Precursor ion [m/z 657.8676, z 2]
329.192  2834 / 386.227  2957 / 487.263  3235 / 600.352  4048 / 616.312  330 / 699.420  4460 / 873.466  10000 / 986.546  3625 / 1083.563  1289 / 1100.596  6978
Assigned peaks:
487.263  y4
600.352  y5 +L
699.420  y6 +V
873.466  y7 +C[Propionamide]
986.546  y8 +L
1100.596  y9 +N
616.312  b5
1083.563  y9-NH3
Match: TLNLC[Propionamide]VLTPNR - 90%
Modified residues: propionamide on C5
Calculated mass: 1313.7126 Da
Mass error: +6.1 ppm
Matched intensity: 85%
Precursor neutral mass: 1313.721 Da

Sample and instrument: This sample is of Arabidopsis thaliana origin. Conditions of this sample: strain: Col-0; time: 2.5 weeks growth; medium: soil, 16 hour photoperiod. The digesting enzyme was trypsin. The instrument was Q Exactive.